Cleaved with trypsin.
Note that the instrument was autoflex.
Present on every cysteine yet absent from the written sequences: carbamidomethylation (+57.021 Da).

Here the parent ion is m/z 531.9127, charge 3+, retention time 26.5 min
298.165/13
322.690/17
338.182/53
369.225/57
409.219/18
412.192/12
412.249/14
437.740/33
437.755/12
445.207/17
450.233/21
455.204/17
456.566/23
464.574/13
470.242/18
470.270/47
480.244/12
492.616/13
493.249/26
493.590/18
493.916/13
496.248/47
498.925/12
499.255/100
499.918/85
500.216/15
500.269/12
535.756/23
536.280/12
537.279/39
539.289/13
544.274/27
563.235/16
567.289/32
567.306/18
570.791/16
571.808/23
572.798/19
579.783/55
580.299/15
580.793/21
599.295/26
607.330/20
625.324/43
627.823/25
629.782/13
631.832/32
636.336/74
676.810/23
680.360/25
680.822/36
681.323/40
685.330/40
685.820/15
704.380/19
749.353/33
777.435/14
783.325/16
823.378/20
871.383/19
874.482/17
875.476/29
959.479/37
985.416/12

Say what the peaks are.
369.225,y3
470.270,y4
607.330,y5
704.380,y6
871.383,y7
685.330,y11²⁺
338.182,b3
409.219,b4
537.279,b5
959.479,y8-H3PO4
480.244,y8-H3PO4²⁺
544.274,y9-H3PO4²⁺
636.336,y11-H3PO4²⁺
676.810,y11-NH3²⁺
499.255,precursor-H3PO4³⁺

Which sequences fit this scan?
SHIAQWS[+79.9663]PHTPPR, high

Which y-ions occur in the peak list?
y3, y4, y5, y6, y7 and y11.

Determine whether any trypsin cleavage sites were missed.
None.